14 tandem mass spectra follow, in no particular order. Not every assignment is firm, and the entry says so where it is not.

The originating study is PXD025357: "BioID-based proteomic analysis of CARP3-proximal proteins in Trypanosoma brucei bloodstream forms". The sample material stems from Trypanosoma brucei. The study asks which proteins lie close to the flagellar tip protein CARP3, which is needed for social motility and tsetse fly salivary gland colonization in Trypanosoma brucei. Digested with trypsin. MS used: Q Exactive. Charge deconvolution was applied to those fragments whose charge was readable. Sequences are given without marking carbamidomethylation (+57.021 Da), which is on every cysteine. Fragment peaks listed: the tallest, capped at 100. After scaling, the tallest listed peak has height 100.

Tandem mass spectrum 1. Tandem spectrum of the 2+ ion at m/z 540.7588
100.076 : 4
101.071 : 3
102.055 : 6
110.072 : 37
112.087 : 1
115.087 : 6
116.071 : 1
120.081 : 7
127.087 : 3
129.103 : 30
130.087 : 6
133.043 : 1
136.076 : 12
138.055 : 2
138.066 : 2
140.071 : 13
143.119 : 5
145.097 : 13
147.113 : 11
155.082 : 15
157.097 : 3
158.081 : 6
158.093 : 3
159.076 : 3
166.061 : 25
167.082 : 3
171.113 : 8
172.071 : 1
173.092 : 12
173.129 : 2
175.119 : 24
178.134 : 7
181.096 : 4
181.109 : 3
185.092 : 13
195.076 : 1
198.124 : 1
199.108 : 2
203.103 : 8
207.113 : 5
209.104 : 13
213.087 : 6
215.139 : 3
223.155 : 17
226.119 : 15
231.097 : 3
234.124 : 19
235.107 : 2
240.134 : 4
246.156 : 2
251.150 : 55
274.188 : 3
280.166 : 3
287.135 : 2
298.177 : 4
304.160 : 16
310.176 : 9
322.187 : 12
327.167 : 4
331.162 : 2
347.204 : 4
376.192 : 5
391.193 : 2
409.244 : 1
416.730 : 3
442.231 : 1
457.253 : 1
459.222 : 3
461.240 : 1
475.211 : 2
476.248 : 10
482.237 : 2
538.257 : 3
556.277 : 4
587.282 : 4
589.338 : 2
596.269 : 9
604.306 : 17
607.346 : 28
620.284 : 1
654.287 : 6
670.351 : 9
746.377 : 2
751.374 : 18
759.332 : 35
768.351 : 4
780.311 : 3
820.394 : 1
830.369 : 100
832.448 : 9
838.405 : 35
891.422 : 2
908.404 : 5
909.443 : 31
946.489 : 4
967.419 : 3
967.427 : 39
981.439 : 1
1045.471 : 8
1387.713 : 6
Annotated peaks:
175.119 → y1+
304.160 → y2+
596.269 → y4+
759.332 → y5+
830.369 → y6+
967.427 → y7+
251.150 → b2+
322.187 → b3+
158.093 → y1-NH3+
287.135 → y2-NH3+
475.211 → y7-H2O++
234.124 → b4-H2O++
223.155 → a2+
181.109 → internal HA-CO
207.113 → internal AY-CO
209.104 → internal HA
235.107 → internal AY
102.055 → immonium E
110.072 → immonium H
112.087 → immonium R-NH3
136.076 → immonium Y
Peptide call: LHAYYEER (99%)

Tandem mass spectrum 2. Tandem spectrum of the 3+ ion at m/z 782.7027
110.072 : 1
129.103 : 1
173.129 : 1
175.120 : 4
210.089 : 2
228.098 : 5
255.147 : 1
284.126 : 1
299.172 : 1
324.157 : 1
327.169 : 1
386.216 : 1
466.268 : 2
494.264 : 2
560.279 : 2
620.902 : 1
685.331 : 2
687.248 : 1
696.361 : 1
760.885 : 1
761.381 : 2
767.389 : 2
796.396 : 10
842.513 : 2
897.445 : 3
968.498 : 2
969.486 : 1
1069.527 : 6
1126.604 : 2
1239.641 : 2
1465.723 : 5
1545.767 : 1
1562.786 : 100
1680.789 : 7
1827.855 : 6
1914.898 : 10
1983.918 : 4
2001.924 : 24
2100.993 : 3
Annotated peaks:
175.120 → y1+
685.331 → y7+
1126.604 → y11+
696.361 → y13++
760.885 → y14++
1680.789 → y15+
1827.855 → y16+
1914.898 → y17+
2001.924 → y18+
2100.993 → y19+
1983.918 → y18-H2O+
228.098 → b3-H2O+
327.169 → b4-H2O+
110.072 → immonium H
761.381 → y14++ isotope
Peptide call: GSTVSSFCEQHSVVRPPGGSDR (90%)

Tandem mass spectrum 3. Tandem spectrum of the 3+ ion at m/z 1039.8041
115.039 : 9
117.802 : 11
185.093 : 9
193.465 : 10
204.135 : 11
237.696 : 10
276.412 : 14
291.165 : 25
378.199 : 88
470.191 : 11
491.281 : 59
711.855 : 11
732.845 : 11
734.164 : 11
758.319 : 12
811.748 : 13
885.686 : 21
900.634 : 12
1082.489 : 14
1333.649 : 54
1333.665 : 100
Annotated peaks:
204.135 → y2+
291.165 → y3+
378.199 → y4+
491.281 → y5+
1333.665 → y12+
1082.489 → b10+
185.093 → internal PS
470.191 → internal PQED
Peptide call: TNLGGHPEEFGDGPSDSSPQEDM[+15.9949]IILSSGK (60%) / anything else (40%)

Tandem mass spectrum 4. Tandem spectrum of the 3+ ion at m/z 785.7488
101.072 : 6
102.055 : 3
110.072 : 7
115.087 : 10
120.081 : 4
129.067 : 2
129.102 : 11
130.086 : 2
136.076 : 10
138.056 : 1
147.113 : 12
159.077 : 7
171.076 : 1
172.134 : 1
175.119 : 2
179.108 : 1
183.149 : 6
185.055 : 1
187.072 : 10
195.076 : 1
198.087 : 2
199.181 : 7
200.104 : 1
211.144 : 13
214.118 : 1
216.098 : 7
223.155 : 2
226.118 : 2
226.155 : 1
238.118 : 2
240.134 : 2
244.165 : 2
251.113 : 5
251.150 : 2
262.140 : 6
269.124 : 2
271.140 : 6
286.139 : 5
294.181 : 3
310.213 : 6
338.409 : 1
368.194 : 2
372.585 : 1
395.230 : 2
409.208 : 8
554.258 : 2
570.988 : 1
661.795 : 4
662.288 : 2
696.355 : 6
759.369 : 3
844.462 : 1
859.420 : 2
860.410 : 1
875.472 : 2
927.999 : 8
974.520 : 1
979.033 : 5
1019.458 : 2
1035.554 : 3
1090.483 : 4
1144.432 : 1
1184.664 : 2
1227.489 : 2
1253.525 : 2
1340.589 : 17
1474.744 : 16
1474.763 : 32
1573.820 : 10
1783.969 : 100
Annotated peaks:
147.113 → y1+
294.181 → y2+
395.230 → y3+
1474.763 → y14+
1573.820 → y15+
1783.969 → y17+
927.999 → y18++
1035.554 → y20++
187.072 → b2+
286.139 → b3+
129.102 → y1-H2O+
130.086 → y1-NH3+
554.258 → b6-H2O+
159.077 → a2+
183.149 → internal PL-CO
198.087 → internal NT-H2O
200.104 → internal AQ
211.144 → internal PL
214.118 → internal VN
216.098 → internal NT
271.140 → internal AAQ
310.213 → internal PLV
101.072 → immonium Q
120.081 → immonium F
Peptide call: DAVNTAPLVPSSRPTPSAAQTFK (90%)

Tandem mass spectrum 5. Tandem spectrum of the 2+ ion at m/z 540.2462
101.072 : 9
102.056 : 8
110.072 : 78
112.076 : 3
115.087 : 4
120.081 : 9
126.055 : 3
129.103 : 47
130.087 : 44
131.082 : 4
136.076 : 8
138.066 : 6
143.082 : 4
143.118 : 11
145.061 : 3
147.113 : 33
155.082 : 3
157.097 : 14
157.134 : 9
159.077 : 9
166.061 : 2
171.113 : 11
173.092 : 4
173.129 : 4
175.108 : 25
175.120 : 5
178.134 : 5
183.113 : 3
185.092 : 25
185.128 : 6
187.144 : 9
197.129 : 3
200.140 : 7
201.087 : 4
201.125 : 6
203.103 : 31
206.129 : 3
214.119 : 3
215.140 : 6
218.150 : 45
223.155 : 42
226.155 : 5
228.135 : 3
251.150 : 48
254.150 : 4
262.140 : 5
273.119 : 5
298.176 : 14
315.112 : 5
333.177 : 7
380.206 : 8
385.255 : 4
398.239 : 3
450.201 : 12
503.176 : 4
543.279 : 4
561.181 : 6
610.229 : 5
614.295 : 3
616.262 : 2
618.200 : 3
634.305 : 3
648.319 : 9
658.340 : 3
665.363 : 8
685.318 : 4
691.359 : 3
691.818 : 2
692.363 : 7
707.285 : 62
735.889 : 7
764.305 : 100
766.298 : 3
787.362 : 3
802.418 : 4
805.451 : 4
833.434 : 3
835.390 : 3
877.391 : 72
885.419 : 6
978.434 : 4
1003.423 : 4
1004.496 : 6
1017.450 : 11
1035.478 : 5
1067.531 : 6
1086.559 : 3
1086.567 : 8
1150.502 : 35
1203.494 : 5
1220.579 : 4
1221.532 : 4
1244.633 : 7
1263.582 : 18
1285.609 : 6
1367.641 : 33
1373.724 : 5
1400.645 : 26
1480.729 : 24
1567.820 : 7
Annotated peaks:
147.113 → y1+
262.140 → y2+
450.201 → y4+
610.229 → y5+
707.285 → y6+
764.305 → y7+
877.391 → y8+
978.434 → y9+
203.103 → b2+
129.103 → y1-H2O+
130.087 → y1-NH3+
185.092 → b2-H2O+
298.176 → b3-H2O+
175.108 → a2+
315.112 → internal GPC
561.181 → internal PCGMD
Peptide call: TTLGPCGMDK (99%)

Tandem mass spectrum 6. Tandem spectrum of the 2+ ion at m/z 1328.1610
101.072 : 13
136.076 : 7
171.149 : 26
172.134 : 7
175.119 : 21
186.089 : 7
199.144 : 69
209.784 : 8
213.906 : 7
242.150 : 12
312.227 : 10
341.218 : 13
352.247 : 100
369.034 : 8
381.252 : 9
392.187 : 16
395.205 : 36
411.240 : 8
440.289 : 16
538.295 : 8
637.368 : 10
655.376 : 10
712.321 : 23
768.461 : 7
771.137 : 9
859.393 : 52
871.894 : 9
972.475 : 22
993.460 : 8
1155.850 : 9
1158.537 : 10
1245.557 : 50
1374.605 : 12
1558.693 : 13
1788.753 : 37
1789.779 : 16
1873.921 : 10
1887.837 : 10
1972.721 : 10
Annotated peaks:
175.119 → y1+
395.205 → y3+
712.321 → y6+
859.393 → y7+
972.475 → y8+
1158.537 → y10+
1245.557 → y11+
1374.605 → y12+
1887.837 → y17+
199.144 → b2+
312.227 → b3+
440.289 → b4+
655.376 → b7+
768.461 → b8+
637.368 → b7-H2O+
171.149 → a2+
242.150 → internal LQ
341.218 → internal VLQ
101.072 → immonium Q
136.076 → immonium Y
Peptide call: VVLQGASLVDDALESGEIFTSEGYR (99%)

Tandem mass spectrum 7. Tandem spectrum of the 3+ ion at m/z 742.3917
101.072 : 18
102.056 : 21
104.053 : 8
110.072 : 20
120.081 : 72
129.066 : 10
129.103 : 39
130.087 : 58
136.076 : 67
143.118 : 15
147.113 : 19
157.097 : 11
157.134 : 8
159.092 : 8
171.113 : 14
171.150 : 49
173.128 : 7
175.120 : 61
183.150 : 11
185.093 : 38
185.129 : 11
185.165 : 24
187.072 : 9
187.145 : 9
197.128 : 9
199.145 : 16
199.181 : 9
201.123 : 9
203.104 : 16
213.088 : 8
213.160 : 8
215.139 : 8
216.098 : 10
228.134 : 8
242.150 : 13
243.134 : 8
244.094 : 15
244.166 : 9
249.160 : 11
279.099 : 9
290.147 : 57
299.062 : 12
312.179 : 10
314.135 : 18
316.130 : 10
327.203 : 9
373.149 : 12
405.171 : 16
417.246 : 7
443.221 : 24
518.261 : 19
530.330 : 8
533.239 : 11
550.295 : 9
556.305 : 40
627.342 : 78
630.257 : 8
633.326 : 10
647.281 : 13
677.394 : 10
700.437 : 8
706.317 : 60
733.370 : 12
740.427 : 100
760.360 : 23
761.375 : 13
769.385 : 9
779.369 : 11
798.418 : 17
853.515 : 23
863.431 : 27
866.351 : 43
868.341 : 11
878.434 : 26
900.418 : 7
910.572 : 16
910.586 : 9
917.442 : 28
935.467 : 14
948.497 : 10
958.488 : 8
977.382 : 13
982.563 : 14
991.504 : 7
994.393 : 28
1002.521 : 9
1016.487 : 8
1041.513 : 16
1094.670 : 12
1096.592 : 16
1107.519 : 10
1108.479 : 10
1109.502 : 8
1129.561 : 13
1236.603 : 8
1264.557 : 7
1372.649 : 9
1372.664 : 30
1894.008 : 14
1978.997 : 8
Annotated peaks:
175.120 → y1+
312.179 → y2+
443.221 → y3+
556.305 → y4+
627.342 → y5+
740.427 → y6+
853.515 → y7+
982.563 → y8+
1096.592 → y9+
203.104 → b2+
1016.487 → b9+
1372.664 → b12+
185.093 → b2-H2O+
314.135 → b3-H2O+
948.497 → b17-H2O++
327.203 → internal PTK
101.072 → immonium Q
102.056 → immonium E
104.053 → immonium M
110.072 → immonium H
Peptide call: TTEPTKQETLNEILALMHR (99%)

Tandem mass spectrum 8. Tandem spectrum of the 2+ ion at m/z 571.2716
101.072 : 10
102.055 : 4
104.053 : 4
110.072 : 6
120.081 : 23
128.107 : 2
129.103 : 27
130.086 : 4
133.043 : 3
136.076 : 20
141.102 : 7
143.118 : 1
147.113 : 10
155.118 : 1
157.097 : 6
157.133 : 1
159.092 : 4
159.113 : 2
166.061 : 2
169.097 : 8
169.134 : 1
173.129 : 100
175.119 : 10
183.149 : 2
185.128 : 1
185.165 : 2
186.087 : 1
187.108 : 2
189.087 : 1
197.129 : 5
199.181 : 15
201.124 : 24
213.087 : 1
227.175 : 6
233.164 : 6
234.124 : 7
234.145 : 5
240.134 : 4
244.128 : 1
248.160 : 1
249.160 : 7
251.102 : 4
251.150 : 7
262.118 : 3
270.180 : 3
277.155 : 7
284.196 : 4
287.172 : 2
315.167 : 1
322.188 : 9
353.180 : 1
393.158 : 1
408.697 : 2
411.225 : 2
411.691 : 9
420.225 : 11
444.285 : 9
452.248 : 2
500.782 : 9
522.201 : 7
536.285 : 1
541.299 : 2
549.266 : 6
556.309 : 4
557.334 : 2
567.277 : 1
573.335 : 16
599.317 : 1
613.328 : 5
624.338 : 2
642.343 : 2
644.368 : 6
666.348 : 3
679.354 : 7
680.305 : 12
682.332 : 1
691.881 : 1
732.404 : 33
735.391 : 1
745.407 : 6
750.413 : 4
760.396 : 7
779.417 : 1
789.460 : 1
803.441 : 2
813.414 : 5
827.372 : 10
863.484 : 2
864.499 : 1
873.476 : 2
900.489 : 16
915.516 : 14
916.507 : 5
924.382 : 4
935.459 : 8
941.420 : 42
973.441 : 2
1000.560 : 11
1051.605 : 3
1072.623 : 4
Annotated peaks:
147.113 → y1+
234.145 → y2+
420.225 → y3+
549.266 → y4+
680.305 → y5+
827.372 → y6+
941.420 → y7+
201.124 → b2+
315.167 → b3+
129.103 → y1-H2O+
130.086 → y1-NH3+
173.129 → a2+
287.172 → a3+
393.158 → internal NFM
522.201 → internal NFME
102.055 → immonium E
104.053 → immonium M
120.081 → immonium F
159.092 → immonium W
Peptide call: TVNFMEWSK (99%)

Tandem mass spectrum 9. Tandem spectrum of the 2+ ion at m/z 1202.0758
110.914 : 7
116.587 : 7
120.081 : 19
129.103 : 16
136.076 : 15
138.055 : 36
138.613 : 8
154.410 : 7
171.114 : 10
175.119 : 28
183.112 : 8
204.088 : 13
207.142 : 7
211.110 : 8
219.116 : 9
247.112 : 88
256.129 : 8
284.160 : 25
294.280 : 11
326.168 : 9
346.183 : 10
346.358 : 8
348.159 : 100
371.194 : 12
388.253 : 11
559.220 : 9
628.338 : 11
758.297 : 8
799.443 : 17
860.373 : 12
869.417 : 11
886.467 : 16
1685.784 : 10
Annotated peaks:
388.253 → y3+
799.443 → y6+
886.467 → y7+
1685.784 → y15+
247.112 → b2+
348.159 → b3+
129.103 → y1-H2O+
183.112 → b2-CH4SO+
284.160 → b3-CH4SO+
219.116 → a2+
371.194 → internal TPTA
120.081 → immonium F
136.076 → immonium Y
Peptide call: M[+15.9949]VTPTATASDTDNPVSTYFLQK (90%)

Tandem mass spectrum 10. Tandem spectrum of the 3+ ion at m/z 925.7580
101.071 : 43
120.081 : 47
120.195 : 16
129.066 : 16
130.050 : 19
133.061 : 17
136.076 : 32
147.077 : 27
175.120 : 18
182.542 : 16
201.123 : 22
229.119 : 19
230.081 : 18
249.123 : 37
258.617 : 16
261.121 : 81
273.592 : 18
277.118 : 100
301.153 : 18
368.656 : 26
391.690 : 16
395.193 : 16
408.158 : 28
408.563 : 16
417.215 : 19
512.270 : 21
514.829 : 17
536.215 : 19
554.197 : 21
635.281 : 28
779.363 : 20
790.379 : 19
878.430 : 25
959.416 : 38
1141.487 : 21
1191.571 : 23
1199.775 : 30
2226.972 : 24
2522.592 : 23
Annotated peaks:
147.077 → y1+
261.121 → y2+
1141.487 → y9+
277.118 → b2+
408.158 → b3+
536.215 → b4+
635.281 → b5+
129.066 → y1-H2O+
130.050 → y1-NH3+
554.197 → y4-NH3+
249.123 → a2+
201.123 → internal DI-CO
229.119 → internal DI
301.153 → internal ATQ
101.071 → immonium Q
120.081 → immonium F
136.076 → immonium Y
Peptide call: FEMQVQELTDIATQLNQSQYM[+15.9949]NQ (90%)

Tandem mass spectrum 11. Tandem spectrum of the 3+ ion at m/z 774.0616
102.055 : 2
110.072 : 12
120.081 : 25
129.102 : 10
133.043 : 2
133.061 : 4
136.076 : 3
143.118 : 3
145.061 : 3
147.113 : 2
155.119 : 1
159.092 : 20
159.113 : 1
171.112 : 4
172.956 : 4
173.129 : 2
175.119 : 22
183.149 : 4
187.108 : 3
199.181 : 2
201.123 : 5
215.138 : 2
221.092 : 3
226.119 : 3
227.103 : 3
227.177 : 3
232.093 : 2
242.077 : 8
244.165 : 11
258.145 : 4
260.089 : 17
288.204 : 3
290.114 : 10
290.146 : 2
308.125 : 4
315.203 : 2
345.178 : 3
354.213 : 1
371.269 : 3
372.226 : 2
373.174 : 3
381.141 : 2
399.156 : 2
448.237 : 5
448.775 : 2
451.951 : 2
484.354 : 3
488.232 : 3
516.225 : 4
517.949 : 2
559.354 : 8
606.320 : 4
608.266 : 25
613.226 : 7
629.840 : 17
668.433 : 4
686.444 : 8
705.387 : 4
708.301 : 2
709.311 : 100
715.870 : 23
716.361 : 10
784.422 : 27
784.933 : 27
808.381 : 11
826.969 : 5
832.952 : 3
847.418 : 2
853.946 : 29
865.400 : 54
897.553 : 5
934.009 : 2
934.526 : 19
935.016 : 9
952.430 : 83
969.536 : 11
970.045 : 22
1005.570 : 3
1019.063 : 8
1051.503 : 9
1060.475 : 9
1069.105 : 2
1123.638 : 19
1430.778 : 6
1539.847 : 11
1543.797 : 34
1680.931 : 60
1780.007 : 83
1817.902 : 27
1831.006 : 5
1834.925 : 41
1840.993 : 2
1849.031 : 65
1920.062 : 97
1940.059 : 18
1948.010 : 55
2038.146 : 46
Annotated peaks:
175.119 → y1+
559.354 → y5+
629.840 → y11++
715.870 → y13++
1543.797 → y14+
853.946 → y15++
1834.925 → y16+
1948.010 → y17+
260.089 → b3+
373.174 → b4+
372.226 → y3-NH3+
1817.902 → y16-NH3+
242.077 → b3-H2O+
145.061 → a2+
232.093 → a3+
345.178 → a4+
258.145 → internal GSI
102.055 → immonium E
136.076 → immonium Y
Peptide call: DGSILQYLGDAEERVDAVLTR (90%)

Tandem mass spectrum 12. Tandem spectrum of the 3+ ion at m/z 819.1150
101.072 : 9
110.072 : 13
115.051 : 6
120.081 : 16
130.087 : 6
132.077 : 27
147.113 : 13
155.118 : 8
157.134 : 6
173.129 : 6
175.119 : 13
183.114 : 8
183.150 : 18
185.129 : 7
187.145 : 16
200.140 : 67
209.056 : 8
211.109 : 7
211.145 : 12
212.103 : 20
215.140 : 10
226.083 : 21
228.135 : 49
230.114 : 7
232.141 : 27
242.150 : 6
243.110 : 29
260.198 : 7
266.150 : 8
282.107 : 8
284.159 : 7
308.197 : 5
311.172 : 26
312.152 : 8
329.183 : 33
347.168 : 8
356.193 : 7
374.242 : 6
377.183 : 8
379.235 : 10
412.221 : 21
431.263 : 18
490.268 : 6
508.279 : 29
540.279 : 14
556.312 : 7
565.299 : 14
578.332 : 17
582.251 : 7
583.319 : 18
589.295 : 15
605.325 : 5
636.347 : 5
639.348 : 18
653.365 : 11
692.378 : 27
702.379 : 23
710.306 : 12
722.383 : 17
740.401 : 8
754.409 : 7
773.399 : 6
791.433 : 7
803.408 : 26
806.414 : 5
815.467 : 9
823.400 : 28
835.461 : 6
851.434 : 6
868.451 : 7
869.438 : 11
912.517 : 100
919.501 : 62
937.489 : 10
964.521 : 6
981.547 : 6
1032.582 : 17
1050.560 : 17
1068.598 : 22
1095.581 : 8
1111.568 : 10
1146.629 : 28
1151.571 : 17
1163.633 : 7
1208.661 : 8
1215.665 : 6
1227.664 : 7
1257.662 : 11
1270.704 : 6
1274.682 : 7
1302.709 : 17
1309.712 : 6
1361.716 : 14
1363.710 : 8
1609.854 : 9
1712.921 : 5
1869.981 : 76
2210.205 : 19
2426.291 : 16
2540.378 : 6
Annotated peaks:
147.113 → y1+
260.198 → y2+
374.242 → y3+
431.263 → y4+
578.332 → y5+
692.378 → y6+
919.501 → y8+
1032.582 → y9+
1146.629 → y10+
1274.682 → y11+
228.135 → b2+
329.183 → b3+
540.279 → b5+
639.348 → b6+
740.401 → b7+
868.451 → b8+
981.547 → b9+
1309.712 → b12+
130.087 → y1-NH3+
803.408 → y7-NH3+
508.279 → y9-NH3++
1257.662 → y11-NH3+
2210.205 → y20-H2O+
211.109 → b2-NH3+
311.172 → b3-H2O+
312.152 → b3-NH3+
722.383 → b7-H2O+
851.434 → b8-NH3+
964.521 → b9-NH3+
1050.560 → b10-H2O+
200.140 → a2+
187.145 → internal IT-CO
212.103 → internal PN
215.140 → internal IT
230.114 → internal TQ
242.150 → internal QL
243.110 → internal QN
356.193 → internal IQN
412.221 → internal TPNV
653.365 → internal PNVTQL
101.072 → immonium Q
120.081 → immonium F
Peptide call: NITPNVTQLSIQNLVQNFGNIK (99%)

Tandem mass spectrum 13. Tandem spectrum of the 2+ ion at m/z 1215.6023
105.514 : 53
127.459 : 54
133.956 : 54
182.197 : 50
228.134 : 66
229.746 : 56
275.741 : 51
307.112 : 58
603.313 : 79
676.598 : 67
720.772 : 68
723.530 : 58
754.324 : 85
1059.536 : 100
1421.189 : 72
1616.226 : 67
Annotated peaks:
603.313 → y5+
1059.536 → y9+
228.134 → b2+
Peptide call: NILNSVGTMCPIAELVDVAEER (60%) / anything else (40%)

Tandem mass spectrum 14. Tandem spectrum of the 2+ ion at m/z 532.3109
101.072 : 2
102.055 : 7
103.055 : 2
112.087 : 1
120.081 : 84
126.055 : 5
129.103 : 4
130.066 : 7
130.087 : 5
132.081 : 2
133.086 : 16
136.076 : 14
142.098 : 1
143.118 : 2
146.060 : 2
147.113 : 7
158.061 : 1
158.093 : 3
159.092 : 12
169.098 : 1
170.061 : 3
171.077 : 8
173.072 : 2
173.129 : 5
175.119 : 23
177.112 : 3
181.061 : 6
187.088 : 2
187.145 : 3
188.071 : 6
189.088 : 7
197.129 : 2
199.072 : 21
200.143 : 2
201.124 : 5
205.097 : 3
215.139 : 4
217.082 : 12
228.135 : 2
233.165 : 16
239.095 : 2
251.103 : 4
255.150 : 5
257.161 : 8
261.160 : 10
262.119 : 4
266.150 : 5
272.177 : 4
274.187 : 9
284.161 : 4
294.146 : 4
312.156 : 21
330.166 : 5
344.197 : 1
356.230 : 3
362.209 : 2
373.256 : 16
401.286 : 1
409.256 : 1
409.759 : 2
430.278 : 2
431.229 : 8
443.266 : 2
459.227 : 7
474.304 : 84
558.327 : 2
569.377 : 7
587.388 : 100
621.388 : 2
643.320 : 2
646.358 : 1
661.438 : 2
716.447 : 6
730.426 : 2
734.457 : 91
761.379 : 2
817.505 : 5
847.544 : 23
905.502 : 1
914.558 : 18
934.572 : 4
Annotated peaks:
175.119 → y1+
274.187 → y2+
373.256 → y3+
474.304 → y4+
587.388 → y5+
734.457 → y6+
847.544 → y7+
934.572 → y8+
217.082 → b2+
330.166 → b3+
158.093 → y1-NH3+
257.161 → y2-NH3+
356.230 → y3-NH3+
569.377 → y5-H2O+
716.447 → y6-H2O+
199.072 → b2-H2O+
312.156 → b3-H2O+
459.227 → b4-H2O+
102.055 → a1+
189.088 → a2+
173.129 → internal SL-CO
187.145 → internal LT-CO
197.129 → internal LT-H2O
201.124 → internal SL
215.139 → internal LT
233.165 → internal LF-CO
261.160 → internal LF
344.197 → internal FLT-H2O
362.209 → internal FLT
112.087 → immonium R-NH3
120.081 → immonium F
Peptide call: ESLFLTVVR (99%)